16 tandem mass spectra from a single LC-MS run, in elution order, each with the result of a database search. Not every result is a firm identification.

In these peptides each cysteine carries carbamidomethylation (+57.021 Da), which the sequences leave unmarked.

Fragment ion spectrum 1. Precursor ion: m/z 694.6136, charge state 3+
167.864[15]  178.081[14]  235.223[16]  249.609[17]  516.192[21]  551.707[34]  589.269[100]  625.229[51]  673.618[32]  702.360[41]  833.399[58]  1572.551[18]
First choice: SCAHGVCGSDAM[+15.9949]MINGENR (prob. 90%)
Assigned peaks: {"589.269": "y5", "702.360": "y6", "833.399": "y7", "516.192": "b10++", "551.707": "b11++", "625.229": "b12++"}

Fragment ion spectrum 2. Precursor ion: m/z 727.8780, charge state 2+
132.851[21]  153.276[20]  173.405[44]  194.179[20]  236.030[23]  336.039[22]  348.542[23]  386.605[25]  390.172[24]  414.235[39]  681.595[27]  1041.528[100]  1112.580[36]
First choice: KDVAPSEVVNPGDK (prob. 60%)
Assigned peaks: {"1041.528": "y10", "1112.580": "y11", "414.235": "b4"}

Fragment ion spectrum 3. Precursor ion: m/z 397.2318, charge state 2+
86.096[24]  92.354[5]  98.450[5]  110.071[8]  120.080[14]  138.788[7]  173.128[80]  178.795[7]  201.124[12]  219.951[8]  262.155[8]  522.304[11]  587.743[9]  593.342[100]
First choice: SIAALYR (prob. 90%)
Assigned peaks: {"522.304": "y4", "593.342": "y5", "201.124": "b2", "173.128": "a2", "86.096": "immonium L/I"}

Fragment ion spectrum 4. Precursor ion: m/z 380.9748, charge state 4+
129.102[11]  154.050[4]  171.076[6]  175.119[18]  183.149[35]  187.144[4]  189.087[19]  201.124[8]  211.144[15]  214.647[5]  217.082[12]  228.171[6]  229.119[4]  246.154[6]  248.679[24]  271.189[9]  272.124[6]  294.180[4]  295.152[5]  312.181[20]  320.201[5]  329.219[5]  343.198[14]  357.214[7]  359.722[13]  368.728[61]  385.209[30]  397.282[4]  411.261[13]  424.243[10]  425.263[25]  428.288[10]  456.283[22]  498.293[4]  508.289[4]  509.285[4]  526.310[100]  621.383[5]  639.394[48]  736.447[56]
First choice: VKDILSEPLTIHR (prob. 99%)
Assigned peaks: {"175.119": "y1", "312.181": "y2", "425.263": "y3", "526.310": "y4", "639.394": "y5", "320.201": "y5++", "736.447": "y6", "368.728": "y6++", "246.154": "y6+++", "228.171": "b2", "343.198": "b3", "456.283": "b4", "498.293": "b9++", "295.152": "y2-NH3", "509.285": "y4-NH3", "621.383": "y5-H2O", "359.722": "y6-H2O++", "424.243": "y7-H2O++", "211.144": "b2-NH3", "428.288": "a4", "189.087": "int SE-CO", "201.124": "int LS", "217.082": "int SE", "229.119": "int DI", "357.214": "int KDI"}

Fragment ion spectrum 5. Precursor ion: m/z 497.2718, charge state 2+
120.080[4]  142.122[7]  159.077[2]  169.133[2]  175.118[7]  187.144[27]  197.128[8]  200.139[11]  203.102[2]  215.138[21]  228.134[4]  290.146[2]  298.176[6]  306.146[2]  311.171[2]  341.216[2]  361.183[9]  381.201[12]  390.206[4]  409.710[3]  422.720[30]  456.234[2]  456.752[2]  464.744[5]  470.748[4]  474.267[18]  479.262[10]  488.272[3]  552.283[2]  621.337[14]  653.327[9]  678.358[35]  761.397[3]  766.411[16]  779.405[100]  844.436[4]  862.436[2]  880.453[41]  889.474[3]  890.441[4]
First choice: ITTGFLADR (prob. 99%)
Assigned peaks: {"175.118": "y1", "290.146": "y2", "361.183": "y3", "474.267": "y4", "621.337": "y5", "311.171": "y5++", "678.358": "y6", "779.405": "y7", "390.206": "y7++", "880.453": "y8", "215.138": "b2", "761.397": "y7-H2O", "381.201": "y7-H2O++", "862.436": "y8-H2O", "197.128": "b2-H2O", "298.176": "b3-H2O", "187.144": "a2", "488.272": "precursor-H2O++", "159.077": "int TG", "203.102": "int TT", "306.146": "int TGF", "120.080": "immonium F"}

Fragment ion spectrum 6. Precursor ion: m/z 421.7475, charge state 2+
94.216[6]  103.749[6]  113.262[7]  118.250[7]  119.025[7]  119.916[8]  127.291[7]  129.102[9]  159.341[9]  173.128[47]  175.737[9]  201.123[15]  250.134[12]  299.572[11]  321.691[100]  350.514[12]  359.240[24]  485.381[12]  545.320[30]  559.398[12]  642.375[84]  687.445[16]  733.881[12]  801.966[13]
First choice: TVPWLAR (prob. 85%)
Assigned peaks: {"359.240": "y3", "545.320": "y4", "642.375": "y5", "321.691": "y5++", "201.123": "b2", "173.128": "a2"}

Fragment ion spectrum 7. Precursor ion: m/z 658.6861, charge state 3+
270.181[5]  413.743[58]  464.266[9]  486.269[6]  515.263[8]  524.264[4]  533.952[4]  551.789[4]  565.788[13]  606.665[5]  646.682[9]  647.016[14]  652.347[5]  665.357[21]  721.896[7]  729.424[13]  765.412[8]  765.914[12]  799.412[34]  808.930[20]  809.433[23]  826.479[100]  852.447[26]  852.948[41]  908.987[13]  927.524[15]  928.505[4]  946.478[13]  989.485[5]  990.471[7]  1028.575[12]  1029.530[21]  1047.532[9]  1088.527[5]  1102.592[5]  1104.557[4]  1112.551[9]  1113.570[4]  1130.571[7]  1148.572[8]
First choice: VLHTSNFFTTPAGLQAAAK (prob. 90%)
Assigned peaks: {"729.424": "y8", "826.479": "y9", "413.743": "y9++", "927.524": "y10", "464.266": "y10++", "1028.575": "y11", "652.347": "b6", "799.412": "b7", "946.478": "b8", "1047.532": "b9", "524.264": "b9++", "1148.572": "b10", "515.263": "b9-H2O++", "1130.571": "b10-H2O", "565.788": "b10-H2O++"}

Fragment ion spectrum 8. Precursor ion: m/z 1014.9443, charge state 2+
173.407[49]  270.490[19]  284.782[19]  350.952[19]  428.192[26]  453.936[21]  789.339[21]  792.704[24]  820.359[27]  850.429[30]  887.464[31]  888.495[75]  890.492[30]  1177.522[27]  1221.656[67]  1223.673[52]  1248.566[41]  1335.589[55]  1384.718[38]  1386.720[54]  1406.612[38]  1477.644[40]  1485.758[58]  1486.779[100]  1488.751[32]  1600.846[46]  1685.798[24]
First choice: AFWM[+15.9949]AASGEEIDAVEACR (prob. 90%)
Assigned peaks: {"820.359": "y7", "1248.566": "y11", "1335.589": "y12", "1406.612": "y13", "1477.644": "y14"}

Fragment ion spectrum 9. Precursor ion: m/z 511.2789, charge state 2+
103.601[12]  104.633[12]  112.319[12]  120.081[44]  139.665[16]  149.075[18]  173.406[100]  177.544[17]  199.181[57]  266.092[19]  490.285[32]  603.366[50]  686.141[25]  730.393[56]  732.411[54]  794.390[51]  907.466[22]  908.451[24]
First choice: AAFELIMAR (prob. 90%)
Assigned peaks: {"490.285": "y4", "603.366": "y5", "732.411": "y6", "120.081": "immonium F"}

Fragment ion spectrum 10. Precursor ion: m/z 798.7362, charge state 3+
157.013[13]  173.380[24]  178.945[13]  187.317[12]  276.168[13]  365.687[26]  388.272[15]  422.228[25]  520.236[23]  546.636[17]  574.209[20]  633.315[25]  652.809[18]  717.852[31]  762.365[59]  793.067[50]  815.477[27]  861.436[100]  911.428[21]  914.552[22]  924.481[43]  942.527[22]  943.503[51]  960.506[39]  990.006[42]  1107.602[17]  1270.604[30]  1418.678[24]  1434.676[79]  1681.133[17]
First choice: QGGGTPLHLVPDDFVVELTEDR (prob. 60%)
Assigned peaks: {"520.236": "y4", "633.315": "y5", "762.365": "y6", "861.436": "y7", "960.506": "y8", "1434.676": "b14", "717.852": "b14++", "365.687": "b8-H2O++", "422.228": "b9-H2O++", "942.527": "b10-H2O", "943.503": "b10-NH3", "1270.604": "b13-NH3", "793.067": "precursor-NH3+++"}

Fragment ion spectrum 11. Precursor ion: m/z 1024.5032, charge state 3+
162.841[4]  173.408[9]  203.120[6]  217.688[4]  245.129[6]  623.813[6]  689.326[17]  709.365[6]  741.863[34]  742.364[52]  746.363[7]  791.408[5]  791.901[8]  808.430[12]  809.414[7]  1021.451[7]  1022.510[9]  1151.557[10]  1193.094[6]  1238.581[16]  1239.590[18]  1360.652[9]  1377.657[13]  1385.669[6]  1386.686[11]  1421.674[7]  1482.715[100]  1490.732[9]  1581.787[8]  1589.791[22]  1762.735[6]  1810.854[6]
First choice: MVTNELM[+15.9949]GEKLDIVPFSEDVVEYLER (prob. 60%); else M[+15.9949]VTNELMGEKLDIVPFSEDVVEYLER (prob. 25%)
The peaks do not settle the modification site.
Assigned peaks (best match): {"709.365": "y5", "808.430": "y6", "1022.510": "y8", "1151.557": "y9", "1238.581": "y10", "1385.669": "y11", "1482.715": "y12", "741.863": "y12++", "1581.787": "y13", "791.408": "y13++", "1021.451": "b9", "1377.657": "b12", "689.326": "b12++", "1490.732": "b13", "1589.791": "b14", "203.120": "a2", "245.129": "int PF", "742.364": "y12++ 13C", "1239.590": "y10 13C"}

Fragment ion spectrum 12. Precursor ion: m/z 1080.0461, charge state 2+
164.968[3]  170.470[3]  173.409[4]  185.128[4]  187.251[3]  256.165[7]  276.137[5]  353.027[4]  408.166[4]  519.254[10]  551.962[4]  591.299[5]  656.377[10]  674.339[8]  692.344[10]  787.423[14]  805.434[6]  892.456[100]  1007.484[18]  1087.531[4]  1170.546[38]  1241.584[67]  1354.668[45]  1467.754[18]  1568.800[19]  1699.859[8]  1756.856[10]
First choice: ALAFGMTLIAYDPYISQER (prob. 99%)
Assigned peaks: {"519.254": "y4", "892.456": "y7", "1007.484": "y8", "1170.546": "y9", "1241.584": "y10", "1354.668": "y11", "1467.754": "y12", "1568.800": "y13", "1756.856": "y15", "185.128": "b2", "256.165": "b3", "591.299": "b6", "692.344": "b7", "805.434": "b8", "674.339": "b7-H2O", "787.423": "b8-H2O", "276.137": "int AFG"}

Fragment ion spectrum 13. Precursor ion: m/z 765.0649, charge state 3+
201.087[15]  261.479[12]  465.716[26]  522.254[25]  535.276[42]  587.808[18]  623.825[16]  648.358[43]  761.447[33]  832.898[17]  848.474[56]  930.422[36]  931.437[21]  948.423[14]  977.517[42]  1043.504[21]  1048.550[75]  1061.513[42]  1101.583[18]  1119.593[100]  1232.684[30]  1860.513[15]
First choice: AM[+15.9949]LANLCASLIAAESILTTDAK (prob. 90%)
Assigned peaks: {"535.276": "y5", "648.358": "y6", "761.447": "y7", "848.474": "y8", "977.517": "y9", "1048.550": "y10", "1119.593": "y11", "1232.684": "y12", "948.423": "b9", "1061.513": "b10", "1101.583": "y11-H2O", "930.422": "b9-H2O", "1043.504": "b10-H2O", "201.087": "int AE"}

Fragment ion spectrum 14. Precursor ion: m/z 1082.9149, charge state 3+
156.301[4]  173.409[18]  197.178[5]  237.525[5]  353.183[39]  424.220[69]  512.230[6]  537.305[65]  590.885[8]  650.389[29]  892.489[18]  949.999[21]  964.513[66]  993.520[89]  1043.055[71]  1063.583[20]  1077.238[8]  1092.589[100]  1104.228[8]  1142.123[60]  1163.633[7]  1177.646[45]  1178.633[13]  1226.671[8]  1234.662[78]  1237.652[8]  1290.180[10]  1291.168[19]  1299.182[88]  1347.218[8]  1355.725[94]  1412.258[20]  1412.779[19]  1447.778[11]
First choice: [-17.0265]-QLQALLENAVVVSDENSSADSVRPGLIVALR (prob. 90%)
Assigned peaks: {"590.885": "y11++", "892.489": "y17++", "949.999": "y18++", "993.520": "y19++", "1043.055": "y20++", "1092.589": "y21++", "1142.123": "y22++", "1177.646": "y23++", "1234.662": "y24++", "1299.182": "y25++", "1355.725": "y26++", "1412.258": "y27++", "1447.778": "y28++", "353.183": "b3", "424.220": "b4", "537.305": "b5", "650.389": "b6", "964.513": "b9", "1063.583": "b10", "1290.180": "y25-H2O++", "1347.218": "y26-NH3++", "1077.238": "precursor-NH3+++"}

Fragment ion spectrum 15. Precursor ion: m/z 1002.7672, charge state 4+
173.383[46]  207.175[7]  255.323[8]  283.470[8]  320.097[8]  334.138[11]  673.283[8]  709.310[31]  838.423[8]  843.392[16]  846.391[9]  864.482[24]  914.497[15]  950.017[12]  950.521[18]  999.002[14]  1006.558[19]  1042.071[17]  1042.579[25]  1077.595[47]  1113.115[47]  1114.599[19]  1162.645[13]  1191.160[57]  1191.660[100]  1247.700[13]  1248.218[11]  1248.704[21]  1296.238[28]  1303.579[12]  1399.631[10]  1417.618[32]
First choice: EWTVGSHGGTYGANPIGVAAAIATIDVIKEEGLVENAAAR (prob. 90%)
Assigned peaks: {"914.497": "y17++", "950.017": "y18++", "1006.558": "y19++", "1042.071": "y20++", "1077.595": "y21++", "1113.115": "y22++", "1162.645": "y23++", "1191.160": "y24++", "1247.700": "y25++", "1296.238": "y26++", "864.482": "y26+++", "1303.579": "b13", "1417.618": "b14", "709.310": "b14++", "950.521": "y18++ 13C", "1042.579": "y20++ 13C", "1191.660": "y24++ 13C"}

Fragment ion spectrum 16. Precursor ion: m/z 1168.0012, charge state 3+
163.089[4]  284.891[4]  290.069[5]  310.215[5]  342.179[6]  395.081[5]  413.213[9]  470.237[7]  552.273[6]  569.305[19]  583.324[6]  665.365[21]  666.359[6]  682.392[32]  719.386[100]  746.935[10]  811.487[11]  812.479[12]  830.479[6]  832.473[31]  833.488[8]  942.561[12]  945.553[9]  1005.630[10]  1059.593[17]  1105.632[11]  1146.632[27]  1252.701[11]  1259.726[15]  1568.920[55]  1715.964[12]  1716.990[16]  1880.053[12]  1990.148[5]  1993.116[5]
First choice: VNQAGVIPIIFASSILYFPVLLSNIIPVNSFR (prob. 90%)
Assigned peaks: {"719.386": "y6", "832.473": "y7", "945.553": "y8", "1059.593": "y9", "1146.632": "y10", "1259.726": "y11", "1568.920": "y14", "342.179": "b3", "413.213": "b4", "470.237": "b5", "569.305": "b6", "682.392": "b7", "552.273": "b6-NH3", "665.365": "b7-NH3", "310.215": "int VIP"}

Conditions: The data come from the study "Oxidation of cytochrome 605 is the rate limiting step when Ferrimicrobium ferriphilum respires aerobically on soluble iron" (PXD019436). Sample from Ferrimicrobium acidiphilum DSM 19497. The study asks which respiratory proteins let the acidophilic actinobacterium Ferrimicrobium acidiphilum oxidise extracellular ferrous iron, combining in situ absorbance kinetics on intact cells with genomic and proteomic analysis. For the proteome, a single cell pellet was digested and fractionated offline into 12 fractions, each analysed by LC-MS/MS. Recorded for this sample: strain: DSM 19497; material: cells. The protease here was trypsin. Fragment spectra were generated by HCD and measured on Orbitrap Fusion.